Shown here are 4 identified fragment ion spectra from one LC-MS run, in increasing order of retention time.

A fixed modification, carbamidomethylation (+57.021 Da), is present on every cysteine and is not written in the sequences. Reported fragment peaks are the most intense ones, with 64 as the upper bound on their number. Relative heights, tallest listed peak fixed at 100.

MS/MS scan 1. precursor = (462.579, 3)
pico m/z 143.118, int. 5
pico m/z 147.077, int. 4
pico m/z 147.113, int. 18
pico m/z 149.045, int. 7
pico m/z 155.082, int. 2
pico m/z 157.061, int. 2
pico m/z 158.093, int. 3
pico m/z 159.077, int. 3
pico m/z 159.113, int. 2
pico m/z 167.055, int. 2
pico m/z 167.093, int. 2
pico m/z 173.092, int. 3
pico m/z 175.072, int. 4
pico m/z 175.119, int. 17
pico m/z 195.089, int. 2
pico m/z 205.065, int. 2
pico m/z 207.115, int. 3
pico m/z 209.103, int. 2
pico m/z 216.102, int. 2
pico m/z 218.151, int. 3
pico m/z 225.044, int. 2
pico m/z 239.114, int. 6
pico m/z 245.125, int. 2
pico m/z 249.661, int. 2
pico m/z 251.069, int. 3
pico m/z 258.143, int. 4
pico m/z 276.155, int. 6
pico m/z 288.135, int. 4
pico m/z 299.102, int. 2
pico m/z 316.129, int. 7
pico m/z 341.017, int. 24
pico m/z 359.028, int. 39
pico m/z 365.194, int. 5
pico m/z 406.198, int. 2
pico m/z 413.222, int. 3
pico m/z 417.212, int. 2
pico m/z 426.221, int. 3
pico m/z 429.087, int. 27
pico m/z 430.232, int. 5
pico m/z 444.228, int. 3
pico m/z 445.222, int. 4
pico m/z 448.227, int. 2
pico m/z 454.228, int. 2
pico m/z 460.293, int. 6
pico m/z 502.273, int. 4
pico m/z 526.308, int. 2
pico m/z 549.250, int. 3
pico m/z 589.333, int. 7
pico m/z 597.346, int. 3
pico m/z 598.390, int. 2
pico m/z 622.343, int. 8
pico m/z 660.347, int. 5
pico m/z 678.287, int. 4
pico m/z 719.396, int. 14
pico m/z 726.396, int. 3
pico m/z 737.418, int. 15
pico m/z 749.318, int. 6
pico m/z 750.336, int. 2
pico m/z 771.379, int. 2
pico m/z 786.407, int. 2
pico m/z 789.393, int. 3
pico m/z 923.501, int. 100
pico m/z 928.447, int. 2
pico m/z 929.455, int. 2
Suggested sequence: QRQLAEGTAQQR (confidence 90%)
Elemental formula: C55H96N22O20
Species: Homo sapiens
Fragment annotation:
pico m/z 143.118, int. 5 (unknown)
pico m/z 147.077, int. 4 (unknown)
pico m/z 147.113, int. 18 (unknown)
pico m/z 149.045, int. 7 (unknown)
pico m/z 155.082, int. 2 (unknown)
pico m/z 157.061, int. 2 (unknown)
pico m/z 158.093, int. 3 (y1-NH3)
pico m/z 159.077, int. 3 (unknown)
pico m/z 159.113, int. 2 (unknown)
pico m/z 167.055, int. 2 (unknown)
pico m/z 167.093, int. 2 (unknown)
pico m/z 173.092, int. 3 (unknown)
pico m/z 175.072, int. 4 (unknown)
pico m/z 175.119, int. 17 (y1)
pico m/z 195.089, int. 2 (unknown)
pico m/z 205.065, int. 2 (unknown)
pico m/z 207.115, int. 3 (b3 2+)
pico m/z 209.103, int. 2 (unknown)
pico m/z 216.102, int. 2 (unknown)
pico m/z 218.151, int. 3 (unknown)
pico m/z 225.044, int. 2 (unknown)
pico m/z 239.114, int. 6 (unknown)
pico m/z 245.125, int. 2 (unknown)
pico m/z 249.661, int. 2 (unknown)
pico m/z 251.069, int. 3 (unknown)
pico m/z 258.143, int. 4 (unknown)
pico m/z 276.155, int. 6 (unknown)
pico m/z 288.135, int. 4 (unknown)
pico m/z 299.102, int. 2 (unknown)
pico m/z 316.129, int. 7 (unknown)
pico m/z 341.017, int. 24 (unknown)
pico m/z 359.028, int. 39 (unknown)
pico m/z 365.194, int. 5 (unknown)
pico m/z 406.198, int. 2 (unknown)
pico m/z 413.222, int. 3 (b3)
pico m/z 417.212, int. 2 (unknown)
pico m/z 426.221, int. 3 (unknown)
pico m/z 429.087, int. 27 (unknown)
pico m/z 430.232, int. 5 (unknown)
pico m/z 444.228, int. 3 (unknown)
pico m/z 445.222, int. 4 (unknown)
pico m/z 448.227, int. 2 (unknown)
pico m/z 454.228, int. 2 (unknown)
pico m/z 460.293, int. 6 (unknown)
pico m/z 502.273, int. 4 (y4)
pico m/z 526.308, int. 2 (b4)
pico m/z 549.250, int. 3 (unknown)
pico m/z 589.333, int. 7 (unknown)
pico m/z 597.346, int. 3 (b5)
pico m/z 598.390, int. 2 (unknown)
pico m/z 622.343, int. 8 (unknown)
pico m/z 660.347, int. 5 (y6)
pico m/z 678.287, int. 4 (unknown)
pico m/z 719.396, int. 14 (unknown)
pico m/z 726.396, int. 3 (b6)
pico m/z 737.418, int. 15 (unknown)
pico m/z 749.318, int. 6 (unknown)
pico m/z 750.336, int. 2 (unknown)
pico m/z 771.379, int. 2 (y7-H2O)
pico m/z 786.407, int. 2 (unknown)
pico m/z 789.393, int. 3 (y7)
pico m/z 923.501, int. 100 (unknown)
pico m/z 928.447, int. 2 (unknown)
pico m/z 929.455, int. 2 (unknown)

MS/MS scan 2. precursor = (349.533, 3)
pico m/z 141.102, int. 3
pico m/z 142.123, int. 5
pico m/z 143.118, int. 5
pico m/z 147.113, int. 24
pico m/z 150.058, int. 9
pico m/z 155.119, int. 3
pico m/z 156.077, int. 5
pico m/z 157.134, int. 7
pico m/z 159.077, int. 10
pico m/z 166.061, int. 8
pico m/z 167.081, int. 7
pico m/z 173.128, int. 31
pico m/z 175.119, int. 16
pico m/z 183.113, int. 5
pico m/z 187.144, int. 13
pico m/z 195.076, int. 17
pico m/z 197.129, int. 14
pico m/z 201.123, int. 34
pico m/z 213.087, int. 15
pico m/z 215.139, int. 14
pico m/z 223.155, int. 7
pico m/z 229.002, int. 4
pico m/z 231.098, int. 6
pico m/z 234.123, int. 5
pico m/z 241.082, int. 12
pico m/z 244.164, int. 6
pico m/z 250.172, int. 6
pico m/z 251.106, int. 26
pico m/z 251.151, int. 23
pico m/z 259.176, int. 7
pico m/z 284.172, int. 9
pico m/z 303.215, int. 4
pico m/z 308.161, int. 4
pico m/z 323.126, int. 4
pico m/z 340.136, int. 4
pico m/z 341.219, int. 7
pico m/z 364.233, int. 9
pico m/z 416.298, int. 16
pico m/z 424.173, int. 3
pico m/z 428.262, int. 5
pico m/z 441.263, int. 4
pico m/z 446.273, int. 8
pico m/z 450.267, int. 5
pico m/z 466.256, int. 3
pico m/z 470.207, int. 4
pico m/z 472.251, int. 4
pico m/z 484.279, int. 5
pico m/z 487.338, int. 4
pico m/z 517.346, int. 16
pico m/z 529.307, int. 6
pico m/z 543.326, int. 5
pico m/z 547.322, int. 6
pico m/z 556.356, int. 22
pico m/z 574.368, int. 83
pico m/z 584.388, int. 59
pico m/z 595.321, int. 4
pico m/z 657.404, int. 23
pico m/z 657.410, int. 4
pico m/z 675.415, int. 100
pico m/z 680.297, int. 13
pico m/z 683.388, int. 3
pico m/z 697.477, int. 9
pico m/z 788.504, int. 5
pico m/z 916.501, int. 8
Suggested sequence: EEITGTLRK (confidence 99%)
Elemental formula: C44H79N13O16
Species: Homo sapiens
Fragment annotation:
pico m/z 141.102, int. 3 (unknown)
pico m/z 142.123, int. 5 (unknown)
pico m/z 143.118, int. 5 (unknown)
pico m/z 147.113, int. 24 (y1)
pico m/z 150.058, int. 9 (unknown)
pico m/z 155.119, int. 3 (unknown)
pico m/z 156.077, int. 5 (unknown)
pico m/z 157.134, int. 7 (unknown)
pico m/z 159.077, int. 10 (internal TG)
pico m/z 166.061, int. 8 (unknown)
pico m/z 167.081, int. 7 (unknown)
pico m/z 173.128, int. 31 (unknown)
pico m/z 175.119, int. 16 (unknown)
pico m/z 183.113, int. 5 (unknown)
pico m/z 187.144, int. 13 (internal IT-CO)
pico m/z 195.076, int. 17 (unknown)
pico m/z 197.129, int. 14 (internal IT-H2O)
pico m/z 201.123, int. 34 (unknown)
pico m/z 213.087, int. 15 (unknown)
pico m/z 215.139, int. 14 (internal IT)
pico m/z 223.155, int. 7 (unknown)
pico m/z 229.002, int. 4 (unknown)
pico m/z 231.098, int. 6 (a2)
pico m/z 234.123, int. 5 (unknown)
pico m/z 241.082, int. 12 (b2-H2O)
pico m/z 244.164, int. 6 (unknown)
pico m/z 250.172, int. 6 (y4-H2O 2+)
pico m/z 251.106, int. 26 (unknown)
pico m/z 251.151, int. 23 (unknown)
pico m/z 259.176, int. 7 (y4 2+)
pico m/z 284.172, int. 9 (unknown)
pico m/z 303.215, int. 4 (y2)
pico m/z 308.161, int. 4 (unknown)
pico m/z 323.126, int. 4 (unknown)
pico m/z 340.136, int. 4 (unknown)
pico m/z 341.219, int. 7 (unknown)
pico m/z 364.233, int. 9 (unknown)
pico m/z 416.298, int. 16 (y3)
pico m/z 424.173, int. 3 (unknown)
pico m/z 428.262, int. 5 (internal GTLR)
pico m/z 441.263, int. 4 (unknown)
pico m/z 446.273, int. 8 (unknown)
pico m/z 450.267, int. 5 (y8-H2O 2+)
pico m/z 466.256, int. 3 (unknown)
pico m/z 470.207, int. 4 (unknown)
pico m/z 472.251, int. 4 (unknown)
pico m/z 484.279, int. 5 (unknown)
pico m/z 487.338, int. 4 (unknown)
pico m/z 517.346, int. 16 (y4)
pico m/z 529.307, int. 6 (unknown)
pico m/z 543.326, int. 5 (unknown)
pico m/z 547.322, int. 6 (unknown)
pico m/z 556.356, int. 22 (y5-H2O)
pico m/z 574.368, int. 83 (y5)
pico m/z 584.388, int. 59 (unknown)
pico m/z 595.321, int. 4 (unknown)
pico m/z 657.404, int. 23 (y6-H2O)
pico m/z 657.410, int. 4 (unknown)
pico m/z 675.415, int. 100 (y6)
pico m/z 680.297, int. 13 (unknown)
pico m/z 683.388, int. 3 (unknown)
pico m/z 697.477, int. 9 (unknown)
pico m/z 788.504, int. 5 (y7)
pico m/z 916.501, int. 8 (unknown)

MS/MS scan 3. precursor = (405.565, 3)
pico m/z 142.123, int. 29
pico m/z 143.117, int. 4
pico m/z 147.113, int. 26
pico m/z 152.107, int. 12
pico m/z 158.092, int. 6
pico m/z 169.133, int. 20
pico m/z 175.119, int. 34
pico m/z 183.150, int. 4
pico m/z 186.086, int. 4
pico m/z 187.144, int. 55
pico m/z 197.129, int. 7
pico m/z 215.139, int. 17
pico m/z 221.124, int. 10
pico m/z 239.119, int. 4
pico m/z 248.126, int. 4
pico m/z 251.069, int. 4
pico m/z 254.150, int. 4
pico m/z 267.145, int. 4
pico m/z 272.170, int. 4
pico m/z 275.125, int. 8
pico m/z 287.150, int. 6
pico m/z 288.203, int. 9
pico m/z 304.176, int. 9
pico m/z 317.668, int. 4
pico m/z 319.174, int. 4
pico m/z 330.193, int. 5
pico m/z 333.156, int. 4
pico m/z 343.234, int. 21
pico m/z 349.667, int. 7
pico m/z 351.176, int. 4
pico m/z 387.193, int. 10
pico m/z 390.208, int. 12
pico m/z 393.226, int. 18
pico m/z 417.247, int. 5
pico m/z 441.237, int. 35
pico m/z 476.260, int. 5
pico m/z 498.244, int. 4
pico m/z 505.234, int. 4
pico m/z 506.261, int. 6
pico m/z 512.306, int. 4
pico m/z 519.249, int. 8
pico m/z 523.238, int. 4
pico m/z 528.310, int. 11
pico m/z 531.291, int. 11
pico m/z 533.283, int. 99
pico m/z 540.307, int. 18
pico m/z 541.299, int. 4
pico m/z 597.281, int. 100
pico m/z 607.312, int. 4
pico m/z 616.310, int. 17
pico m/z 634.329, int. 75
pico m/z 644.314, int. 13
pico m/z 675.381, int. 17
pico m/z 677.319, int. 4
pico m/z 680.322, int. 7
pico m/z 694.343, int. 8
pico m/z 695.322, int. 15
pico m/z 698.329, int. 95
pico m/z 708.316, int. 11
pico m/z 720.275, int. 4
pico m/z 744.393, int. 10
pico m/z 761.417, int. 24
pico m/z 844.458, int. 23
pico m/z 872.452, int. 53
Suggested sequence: FRHVFGQPVK (confidence 99%)
Elemental formula: C58H87N17O12
Species: Homo sapiens
Fragment annotation:
pico m/z 142.123, int. 29 (unknown)
pico m/z 143.117, int. 4 (unknown)
pico m/z 147.113, int. 26 (y1)
pico m/z 152.107, int. 12 (unknown)
pico m/z 158.092, int. 6 (unknown)
pico m/z 169.133, int. 20 (unknown)
pico m/z 175.119, int. 34 (unknown)
pico m/z 183.150, int. 4 (unknown)
pico m/z 186.086, int. 4 (unknown)
pico m/z 187.144, int. 55 (unknown)
pico m/z 197.129, int. 7 (unknown)
pico m/z 215.139, int. 17 (unknown)
pico m/z 221.124, int. 10 (b3 2+)
pico m/z 239.119, int. 4 (unknown)
pico m/z 248.126, int. 4 (unknown)
pico m/z 251.069, int. 4 (unknown)
pico m/z 254.150, int. 4 (unknown)
pico m/z 267.145, int. 4 (unknown)
pico m/z 272.170, int. 4 (unknown)
pico m/z 275.125, int. 8 (unknown)
pico m/z 287.150, int. 6 (b2-NH3)
pico m/z 288.203, int. 9 (unknown)
pico m/z 304.176, int. 9 (b2)
pico m/z 317.668, int. 4 (unknown)
pico m/z 319.174, int. 4 (unknown)
pico m/z 330.193, int. 5 (unknown)
pico m/z 333.156, int. 4 (internal FGQ)
pico m/z 343.234, int. 21 (y3)
pico m/z 349.667, int. 7 (unknown)
pico m/z 351.176, int. 4 (unknown)
pico m/z 387.193, int. 10 (unknown)
pico m/z 390.208, int. 12 (unknown)
pico m/z 393.226, int. 18 (unknown)
pico m/z 417.247, int. 5 (unknown)
pico m/z 441.237, int. 35 (b3)
pico m/z 476.260, int. 5 (unknown)
pico m/z 498.244, int. 4 (unknown)
pico m/z 505.234, int. 4 (unknown)
pico m/z 506.261, int. 6 (unknown)
pico m/z 512.306, int. 4 (a4)
pico m/z 519.249, int. 8 (unknown)
pico m/z 523.238, int. 4 (unknown)
pico m/z 528.310, int. 11 (y5)
pico m/z 531.291, int. 11 (unknown)
pico m/z 533.283, int. 99 (unknown)
pico m/z 540.307, int. 18 (b4)
pico m/z 541.299, int. 4 (unknown)
pico m/z 597.281, int. 100 (unknown)
pico m/z 607.312, int. 4 (unknown)
pico m/z 616.310, int. 17 (unknown)
pico m/z 634.329, int. 75 (unknown)
pico m/z 644.314, int. 13 (unknown)
pico m/z 675.381, int. 17 (y6)
pico m/z 677.319, int. 4 (unknown)
pico m/z 680.322, int. 7 (unknown)
pico m/z 694.343, int. 8 (unknown)
pico m/z 695.322, int. 15 (unknown)
pico m/z 698.329, int. 95 (unknown)
pico m/z 708.316, int. 11 (unknown)
pico m/z 720.275, int. 4 (unknown)
pico m/z 744.393, int. 10 (b6)
pico m/z 761.417, int. 24 (unknown)
pico m/z 844.458, int. 23 (a7)
pico m/z 872.452, int. 53 (b7)
Likely interfering peptide: VNHFVPEAGSR, 3+, precursor 404.88. Ions: y1 175.119, y3 319.174, b3 351.176, y4 390.208, b4 498.244, y5 519.249

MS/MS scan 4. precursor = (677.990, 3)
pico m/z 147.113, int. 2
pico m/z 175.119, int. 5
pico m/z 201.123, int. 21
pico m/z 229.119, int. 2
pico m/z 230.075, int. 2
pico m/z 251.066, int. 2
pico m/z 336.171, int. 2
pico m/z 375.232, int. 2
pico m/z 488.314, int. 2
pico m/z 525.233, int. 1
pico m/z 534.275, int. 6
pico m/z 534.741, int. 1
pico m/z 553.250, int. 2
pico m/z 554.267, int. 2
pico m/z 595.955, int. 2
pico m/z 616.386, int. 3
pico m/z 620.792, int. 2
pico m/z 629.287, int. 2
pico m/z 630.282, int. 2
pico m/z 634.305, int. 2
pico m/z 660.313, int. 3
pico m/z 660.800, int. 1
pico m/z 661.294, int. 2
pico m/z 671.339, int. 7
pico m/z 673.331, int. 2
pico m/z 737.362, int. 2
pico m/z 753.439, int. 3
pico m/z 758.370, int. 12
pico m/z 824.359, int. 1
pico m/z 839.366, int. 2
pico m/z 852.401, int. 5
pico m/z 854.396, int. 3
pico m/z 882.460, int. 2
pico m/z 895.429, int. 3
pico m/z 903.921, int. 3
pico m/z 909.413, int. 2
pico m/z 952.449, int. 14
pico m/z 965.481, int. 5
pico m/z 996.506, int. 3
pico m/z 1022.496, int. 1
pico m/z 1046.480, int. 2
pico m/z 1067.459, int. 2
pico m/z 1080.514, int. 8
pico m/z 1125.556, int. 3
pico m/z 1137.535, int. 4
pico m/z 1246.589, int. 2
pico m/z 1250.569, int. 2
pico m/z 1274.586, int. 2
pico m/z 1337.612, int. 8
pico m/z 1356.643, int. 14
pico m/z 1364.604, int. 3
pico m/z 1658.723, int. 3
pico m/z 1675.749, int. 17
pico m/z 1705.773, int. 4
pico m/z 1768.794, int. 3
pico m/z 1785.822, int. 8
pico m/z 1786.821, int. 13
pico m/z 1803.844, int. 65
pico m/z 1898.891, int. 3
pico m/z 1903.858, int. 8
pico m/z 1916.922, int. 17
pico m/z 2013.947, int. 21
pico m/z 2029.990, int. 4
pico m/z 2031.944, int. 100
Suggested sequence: DLPWRPAEDGHSHACRK (confidence 99%)
Elemental formula: C86H130N30O26S
Species: Homo sapiens
Fragment annotation:
pico m/z 147.113, int. 2 (y1)
pico m/z 175.119, int. 5 (unknown)
pico m/z 201.123, int. 21 (a2)
pico m/z 229.119, int. 2 (b2)
pico m/z 230.075, int. 2 (unknown)
pico m/z 251.066, int. 2 (unknown)
pico m/z 336.171, int. 2 (y5 2+)
pico m/z 375.232, int. 2 (unknown)
pico m/z 488.314, int. 2 (unknown)
pico m/z 525.233, int. 1 (y9-H2O 2+)
pico m/z 534.275, int. 6 (y4)
pico m/z 534.741, int. 1 (unknown)
pico m/z 553.250, int. 2 (unknown)
pico m/z 554.267, int. 2 (unknown)
pico m/z 595.955, int. 2 (unknown)
pico m/z 616.386, int. 3 (unknown)
pico m/z 620.792, int. 2 (unknown)
pico m/z 629.287, int. 2 (b11-NH3 2+)
pico m/z 630.282, int. 2 (unknown)
pico m/z 634.305, int. 2 (unknown)
pico m/z 660.313, int. 3 (unknown)
pico m/z 660.800, int. 1 (unknown)
pico m/z 661.294, int. 2 (unknown)
pico m/z 671.339, int. 7 (y5)
pico m/z 673.331, int. 2 (unknown)
pico m/z 737.362, int. 2 (unknown)
pico m/z 753.439, int. 3 (unknown)
pico m/z 758.370, int. 12 (y6)
pico m/z 824.359, int. 1 (unknown)
pico m/z 839.366, int. 2 (unknown)
pico m/z 852.401, int. 5 (unknown)
pico m/z 854.396, int. 3 (unknown)
pico m/z 882.460, int. 2 (unknown)
pico m/z 895.429, int. 3 (y7)
pico m/z 903.921, int. 3 (unknown)
pico m/z 909.413, int. 2 (unknown)
pico m/z 952.449, int. 14 (y8)
pico m/z 965.481, int. 5 (b8)
pico m/z 996.506, int. 3 (unknown)
pico m/z 1022.496, int. 1 (unknown)
pico m/z 1046.480, int. 2 (unknown)
pico m/z 1067.459, int. 2 (y9)
pico m/z 1080.514, int. 8 (b9)
pico m/z 1125.556, int. 3 (unknown)
pico m/z 1137.535, int. 4 (b10)
pico m/z 1246.589, int. 2 (a11)
pico m/z 1250.569, int. 2 (unknown)
pico m/z 1274.586, int. 2 (b11)
pico m/z 1337.612, int. 8 (unknown)
pico m/z 1356.643, int. 14 (unknown)
pico m/z 1364.604, int. 3 (y12)
pico m/z 1658.723, int. 3 (unknown)
pico m/z 1675.749, int. 17 (unknown)
pico m/z 1705.773, int. 4 (unknown)
pico m/z 1768.794, int. 3 (unknown)
pico m/z 1785.822, int. 8 (y15-H2O)
pico m/z 1786.821, int. 13 (y15-NH3)
pico m/z 1803.844, int. 65 (y15)
pico m/z 1898.891, int. 3 (y16-H2O)
pico m/z 1903.858, int. 8 (unknown)
pico m/z 1916.922, int. 17 (y16)
pico m/z 2013.947, int. 21 (unknown)
pico m/z 2029.990, int. 4 (unknown)
pico m/z 2031.944, int. 100 (precursor)

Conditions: Derived from Homo sapiens. The study compares the glomerular proteome of two forms of C3 glomerulopathy, dense deposit disease and C3 glomerulonephritis, to explain why deposits appear dense only in dense deposit disease. Glomeruli were laser-microdissected from kidney biopsies of patient cases and controls and analysed by label-free LC-MS/MS. Recorded for this sample: material: laser-microdissected glomeruli (FFPE kidney biopsy); clinical group: C3 glomerulonephritis. The digestion used trypsin.